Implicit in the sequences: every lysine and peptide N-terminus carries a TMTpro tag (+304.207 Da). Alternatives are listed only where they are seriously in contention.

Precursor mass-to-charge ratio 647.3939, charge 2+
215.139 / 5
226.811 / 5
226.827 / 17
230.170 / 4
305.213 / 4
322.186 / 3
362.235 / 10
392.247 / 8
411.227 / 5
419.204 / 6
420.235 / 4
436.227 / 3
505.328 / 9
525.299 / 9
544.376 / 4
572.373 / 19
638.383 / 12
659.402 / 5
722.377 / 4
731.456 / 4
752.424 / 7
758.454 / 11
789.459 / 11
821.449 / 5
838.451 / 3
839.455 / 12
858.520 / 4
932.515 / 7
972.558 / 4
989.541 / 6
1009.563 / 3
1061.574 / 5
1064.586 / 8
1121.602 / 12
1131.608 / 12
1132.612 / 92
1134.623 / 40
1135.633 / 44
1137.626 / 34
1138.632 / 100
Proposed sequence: SIPGISFIR [90%]
Error: -3.4 ppm | Share of listed intensity explained: 9% | Backbone bonds with an ion: 3 of 8 | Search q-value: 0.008 | Observed mass: 1292.773 Da
Ion assignments:
215.139 / 5 "none"
226.811 / 5 "none"
226.827 / 17 "none"
230.170 / 4 "none"
305.213 / 4 "cleaved tag"
322.186 / 3 "none"
362.235 / 10 "none"
392.247 / 8 "b1"
411.227 / 5 "none"
419.204 / 6 "none"
420.235 / 4 "none"
436.227 / 3 "none"
505.328 / 9 "b2"
525.299 / 9 "none"
544.376 / 4 "none"
572.373 / 19 "none"
638.383 / 12 "precursor-H2O++"
659.402 / 5 "b4"
722.377 / 4 "none"
731.456 / 4 "none"
752.424 / 7 "none"
758.454 / 11 "none"
789.459 / 11 "y7"
821.449 / 5 "none"
838.451 / 3 "none"
839.455 / 12 "none"
858.520 / 4 "none"
932.515 / 7 "none"
972.558 / 4 "none"
989.541 / 6 "none"
1009.563 / 3 "none"
1061.574 / 5 "none"
1064.586 / 8 "none"
1121.602 / 12 "none"
1131.608 / 12 "none"
1132.612 / 92 "none"
1134.623 / 40 "none"
1135.633 / 44 "none"
1137.626 / 34 "none"
1138.632 / 100 "none"

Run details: Digestion: trypsin. The instrument in this experiment was Orbitrap Fusion Lumos.